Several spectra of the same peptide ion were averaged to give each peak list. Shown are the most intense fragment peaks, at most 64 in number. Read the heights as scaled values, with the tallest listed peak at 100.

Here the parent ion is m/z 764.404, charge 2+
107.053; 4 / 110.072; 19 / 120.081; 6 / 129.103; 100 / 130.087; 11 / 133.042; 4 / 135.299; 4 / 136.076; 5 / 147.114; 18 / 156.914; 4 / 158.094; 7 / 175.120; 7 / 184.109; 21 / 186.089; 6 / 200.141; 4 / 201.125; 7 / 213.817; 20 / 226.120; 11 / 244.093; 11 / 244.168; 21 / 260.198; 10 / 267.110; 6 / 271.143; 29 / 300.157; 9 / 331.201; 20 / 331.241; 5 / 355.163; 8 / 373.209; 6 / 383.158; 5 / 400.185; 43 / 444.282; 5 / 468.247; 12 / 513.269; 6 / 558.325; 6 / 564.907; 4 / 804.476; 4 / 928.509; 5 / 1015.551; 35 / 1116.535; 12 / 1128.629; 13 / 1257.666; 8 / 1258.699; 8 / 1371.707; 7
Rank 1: (+57.02)-VNEISEQLNLSPK (near certain, 99%)
Mods: carbamidomethylation on the N-terminus
Chemical formula: C65H110N18O24
Calculated monoisotopic mass: 1526.7940 Da
Intensity explained: 63%
Taxon: Escherichia coli
Order not fixed by the main ion series: E6-L8
Peak annotations: {"y1": 147.114, "y2": 244.168, "y3": 331.201, "y4": 444.282, "y5": 558.325, "y8": 928.509, "y9": 1015.551, "y10": 1128.629, "y11": 1257.666, "y12": 1371.707, "b2": 271.143, "b3": 400.185, "b4": 513.269, "y1-NH3": 130.087, "b3-NH3": 383.158, "a1": 129.103, "int IS": 201.125, "int NE": 244.093}

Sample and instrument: Sample organism: Escherichia coli. Peptides were fragmented with HCD.